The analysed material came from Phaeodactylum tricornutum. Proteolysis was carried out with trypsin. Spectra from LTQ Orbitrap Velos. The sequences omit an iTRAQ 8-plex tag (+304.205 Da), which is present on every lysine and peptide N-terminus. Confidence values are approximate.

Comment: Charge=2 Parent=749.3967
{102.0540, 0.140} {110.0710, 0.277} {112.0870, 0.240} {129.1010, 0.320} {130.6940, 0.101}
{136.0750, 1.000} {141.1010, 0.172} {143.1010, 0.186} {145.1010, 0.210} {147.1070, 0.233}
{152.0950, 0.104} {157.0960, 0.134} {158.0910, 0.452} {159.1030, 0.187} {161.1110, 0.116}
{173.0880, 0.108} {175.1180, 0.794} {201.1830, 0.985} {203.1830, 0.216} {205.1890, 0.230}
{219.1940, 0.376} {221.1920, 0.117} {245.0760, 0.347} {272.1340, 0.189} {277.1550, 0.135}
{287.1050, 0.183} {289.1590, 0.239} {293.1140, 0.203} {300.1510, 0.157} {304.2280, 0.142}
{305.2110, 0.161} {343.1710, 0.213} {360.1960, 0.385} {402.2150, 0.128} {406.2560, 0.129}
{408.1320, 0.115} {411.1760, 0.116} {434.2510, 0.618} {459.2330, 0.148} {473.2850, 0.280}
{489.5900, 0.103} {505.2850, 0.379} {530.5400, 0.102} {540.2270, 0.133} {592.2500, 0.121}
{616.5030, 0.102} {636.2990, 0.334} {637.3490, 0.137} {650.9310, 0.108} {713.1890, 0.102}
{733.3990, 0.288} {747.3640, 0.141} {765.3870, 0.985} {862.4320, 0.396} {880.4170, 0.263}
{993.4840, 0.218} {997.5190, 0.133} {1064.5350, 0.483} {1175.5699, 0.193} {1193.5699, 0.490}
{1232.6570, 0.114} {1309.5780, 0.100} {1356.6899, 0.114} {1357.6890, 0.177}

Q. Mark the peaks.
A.
- 175.1180: y1 +R
- 289.1590: y3 +GG
- 360.1960: y4 +A
- 473.2850: y5 +L
- 765.3870: y7 +Q(deam)Y
- 880.4170: y8 +D
- 993.4840: y9 +L
- 1064.5350: y10 +A
- 434.2510: b1 +E
- 505.2850: b2 +A
- 733.3990: b4 +LD
- 862.4320: b5 +Q(deam)
- 158.0910: y1-NH3
- 272.1340: y3-NH3
- 343.1710: y4-NH3
- 406.2560: a1
- 245.0760: internal-DQ(deam)
- 277.1550: internal-YL
- 300.1510: internal-ALD
- 102.0540: immonium E
- 112.0870: immonium R-NH3
- 136.0750: immonium Y
- 305.2110: intact tag

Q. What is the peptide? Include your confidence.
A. EALDQ(deam)YLAGGR [0.99]

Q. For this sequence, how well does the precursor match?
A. The m/z calculates to 749.3962, so the error is +0.7 ppm.

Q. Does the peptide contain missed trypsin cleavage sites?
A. Zero missed sites.

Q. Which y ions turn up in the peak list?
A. y1, y3, y4, y5, y7, y8, y9 and y10.

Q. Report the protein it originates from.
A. Cytochrome c-553 (pet J, Q8GTB5), residues 79 to 89 (other genes whose proteins hold it: 1).